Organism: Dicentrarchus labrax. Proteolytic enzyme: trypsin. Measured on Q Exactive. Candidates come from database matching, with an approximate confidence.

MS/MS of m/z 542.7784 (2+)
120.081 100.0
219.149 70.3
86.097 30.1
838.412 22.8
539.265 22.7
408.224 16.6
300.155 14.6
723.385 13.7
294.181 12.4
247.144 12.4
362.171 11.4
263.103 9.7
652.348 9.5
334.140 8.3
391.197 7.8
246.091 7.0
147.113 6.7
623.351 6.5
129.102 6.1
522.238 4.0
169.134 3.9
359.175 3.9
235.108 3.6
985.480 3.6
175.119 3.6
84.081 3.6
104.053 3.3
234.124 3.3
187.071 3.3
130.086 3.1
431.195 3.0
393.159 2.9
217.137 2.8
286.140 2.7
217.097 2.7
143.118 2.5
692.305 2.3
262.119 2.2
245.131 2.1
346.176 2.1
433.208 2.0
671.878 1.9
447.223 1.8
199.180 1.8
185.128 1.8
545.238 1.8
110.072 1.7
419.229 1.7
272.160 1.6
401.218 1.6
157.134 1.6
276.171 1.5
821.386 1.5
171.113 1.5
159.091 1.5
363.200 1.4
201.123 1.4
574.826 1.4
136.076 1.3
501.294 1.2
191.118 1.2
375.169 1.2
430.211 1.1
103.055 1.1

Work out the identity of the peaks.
{"84.08": "K-17 immonium", "86.10": "L/I immonium", "104.05": "M immonium", "120.08": "F immonium", "129.10": "y1-18", "130.09": "y1-17", "147.11": "y1", "157.13": "AI-28 internal", "185.13": "AI internal", "187.07": "DA internal", "217.14": "IM-28 internal", "219.15": "a2", "234.12": "NF-28 internal", "235.11": "FD-28 internal", "245.13": "IM internal", "246.09": "MN internal", "247.14": "b2", "262.12": "NF internal", "263.10": "FD internal", "276.17": "y2-18", "294.18": "y2", "300.16": "DAI internal", "334.14": "FDA internal", "359.18": "IMN internal", "362.17": "b3", "391.20": "y3-17", "393.16": "MNF internal", "408.22": "y3", "430.21": "AIMN internal", "431.20": "DAIM internal", "433.21": "b4", "447.22": "FDAI internal", "522.24": "y4-17", "539.27": "y4", "652.35": "y5", "723.39": "y6", "821.39": "y7-17", "838.41": "y7", "985.48": "y8"}

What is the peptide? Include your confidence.
VFDAIMNFK
How sure: 0.99

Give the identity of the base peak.
The peak at m/z 120.081 comes from F immonium, that is, the immonium ion of phenylalanine.

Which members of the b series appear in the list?
b2, b3 and b4.

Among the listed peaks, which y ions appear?
y1, y2, y3, y4, y5, y6, y7 and y8.

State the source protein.
Elongation factor 2 (LOC127349691, A0A8C4GKB0), residues 306 to 314 (other genes whose proteins hold it: 1).